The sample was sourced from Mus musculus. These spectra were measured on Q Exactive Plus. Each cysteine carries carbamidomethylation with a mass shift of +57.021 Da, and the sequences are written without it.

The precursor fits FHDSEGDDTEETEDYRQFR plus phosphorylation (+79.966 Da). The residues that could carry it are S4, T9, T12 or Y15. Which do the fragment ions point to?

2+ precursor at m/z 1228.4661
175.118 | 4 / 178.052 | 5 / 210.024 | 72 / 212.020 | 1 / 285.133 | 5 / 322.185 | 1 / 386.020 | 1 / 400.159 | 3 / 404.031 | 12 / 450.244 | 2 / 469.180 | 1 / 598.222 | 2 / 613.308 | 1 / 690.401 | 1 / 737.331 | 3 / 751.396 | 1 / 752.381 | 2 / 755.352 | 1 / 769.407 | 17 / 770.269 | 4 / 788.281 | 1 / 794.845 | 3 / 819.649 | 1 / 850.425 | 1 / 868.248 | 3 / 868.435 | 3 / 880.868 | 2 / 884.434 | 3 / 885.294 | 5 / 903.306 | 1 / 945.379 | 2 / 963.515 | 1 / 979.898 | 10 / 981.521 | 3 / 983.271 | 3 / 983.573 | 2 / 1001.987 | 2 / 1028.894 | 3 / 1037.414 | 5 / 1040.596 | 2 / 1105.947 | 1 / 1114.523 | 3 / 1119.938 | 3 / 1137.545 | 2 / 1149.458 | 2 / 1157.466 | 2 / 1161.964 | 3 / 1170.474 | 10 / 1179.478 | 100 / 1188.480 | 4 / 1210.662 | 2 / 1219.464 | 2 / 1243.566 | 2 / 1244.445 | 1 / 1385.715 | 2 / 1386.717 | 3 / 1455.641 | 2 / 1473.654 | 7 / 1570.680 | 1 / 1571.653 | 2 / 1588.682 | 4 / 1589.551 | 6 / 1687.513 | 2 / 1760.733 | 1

Ion(s) b8 at 983.271, y11 at 1473.654 and y12 at 1588.682: match for S4, no match for T9. S4, not T12, is consistent with b8 at 983.271, y11 at 1473.654 and y12 at 1588.682. There is a fit between y5 at 769.407, y11 at 1473.654 and y12 at 1588.682 and S4, and none between y5 at 769.407, y11 at 1473.654 and y12 at 1588.682 and Y15. With the modification at S4, the peptide reads FHDS(ph)EGDDTEETEDYRQFR.

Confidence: near certain, 99%
Fragment matches:
y1	175.118
b2	285.133
y2	322.185
b3	400.159
y3	450.244
b4-H3PO4	469.180
b5-H3PO4	598.222
y11²⁺	737.331
y5-NH3	752.381
y5	769.407
b7-H3PO4	770.269
y12²⁺	794.845
b7	868.248
y14²⁺	880.868
y6	884.434
b8-H3PO4	885.294
y16-H3PO4²⁺	979.898
b8	983.271
y16²⁺	1028.894
y17-H3PO4²⁺	1037.414
y18-H3PO4²⁺	1105.947
y8	1114.523
precursor-H3PO4²⁺	1179.478
precursor-H2O²⁺	1219.464
y9	1243.566
y11-H2O	1455.641
y11	1473.654
y12-H2O	1570.680
y12-NH3	1571.653
y12	1588.682
b14-H3PO4	1589.551
b14	1687.513
y14	1760.733